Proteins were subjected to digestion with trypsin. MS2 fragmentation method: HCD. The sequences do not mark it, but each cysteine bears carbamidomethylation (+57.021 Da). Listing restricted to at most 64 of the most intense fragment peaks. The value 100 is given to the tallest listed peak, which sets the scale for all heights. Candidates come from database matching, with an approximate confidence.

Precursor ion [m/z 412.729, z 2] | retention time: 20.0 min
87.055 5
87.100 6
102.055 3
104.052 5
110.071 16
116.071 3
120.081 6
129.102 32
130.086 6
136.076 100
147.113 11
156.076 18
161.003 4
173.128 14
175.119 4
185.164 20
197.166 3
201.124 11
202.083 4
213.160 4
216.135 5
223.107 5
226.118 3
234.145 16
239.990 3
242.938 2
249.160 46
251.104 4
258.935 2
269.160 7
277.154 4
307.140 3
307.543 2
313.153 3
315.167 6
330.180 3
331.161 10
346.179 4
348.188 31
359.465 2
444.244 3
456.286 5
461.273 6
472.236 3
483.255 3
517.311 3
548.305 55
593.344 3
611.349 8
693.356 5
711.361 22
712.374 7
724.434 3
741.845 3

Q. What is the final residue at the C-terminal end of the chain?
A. Lysine, symbol K.

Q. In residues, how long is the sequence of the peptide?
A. Residues: 7.

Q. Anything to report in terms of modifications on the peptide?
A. No, there is none to report.

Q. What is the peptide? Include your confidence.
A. LYSINSK
Match probability: 99%
Next best: n/a

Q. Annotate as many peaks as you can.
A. immonium N at 87.06; y1-H2O at 129.10; y1-NH3 at 130.09; immonium Y at 136.08; y1 at 147.11; internal-SI-CO at 173.13; internal-SI at 201.12; internal-NS at 202.08; y2-H2O at 216.14; internal-YS-CO at 223.11; y2 at 234.15; a2 at 249.16; internal-YS at 251.10; b2 at 277.15; internal-SIN at 315.17; y3-H2O at 330.18; y3-NH3 at 331.16; b3-H2O at 346.18; y3 at 348.19; y4-NH3 at 444.24; y4 at 461.27; y5 at 548.31; y6-H2O at 693.36; y6 at 711.36

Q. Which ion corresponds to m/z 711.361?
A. Ion: y6. m/z: 711.361. Corresponds to the last 6 residues (YSINSK), charge 1+.